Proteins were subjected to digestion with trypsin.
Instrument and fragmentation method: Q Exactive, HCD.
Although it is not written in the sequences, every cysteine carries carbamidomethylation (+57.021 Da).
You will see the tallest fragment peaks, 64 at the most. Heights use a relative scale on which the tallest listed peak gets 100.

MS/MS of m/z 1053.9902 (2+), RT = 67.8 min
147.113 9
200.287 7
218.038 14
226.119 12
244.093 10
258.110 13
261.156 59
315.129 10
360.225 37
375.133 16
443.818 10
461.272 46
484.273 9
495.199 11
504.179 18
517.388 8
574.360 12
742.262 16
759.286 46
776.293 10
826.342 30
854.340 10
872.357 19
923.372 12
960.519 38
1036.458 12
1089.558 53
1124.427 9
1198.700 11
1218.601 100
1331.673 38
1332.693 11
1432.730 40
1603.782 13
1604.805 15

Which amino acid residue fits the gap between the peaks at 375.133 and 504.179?
Observed 129.046, residue mass 129.043, matched to glutamate (E).

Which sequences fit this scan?
MDQEGNTIEEGNTNLTVNK - 0.99

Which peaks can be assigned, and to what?
147.113 (y1), 244.093 (int(DQ)), 258.110 (int(QE)), 261.156 (y2), 315.129 (int(QEG)), 360.225 (y3), 375.133 (b3), 461.272 (y4), 504.179 (b4), 574.360 (y5), 776.293 (b7), 872.357 (b8-17), 960.519 (y9), 1089.558 (y10), 1218.601 (y11), 1331.673 (y12), 1432.730 (y13), 1603.782 (y15)

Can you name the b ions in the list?
b3, b4 and b7.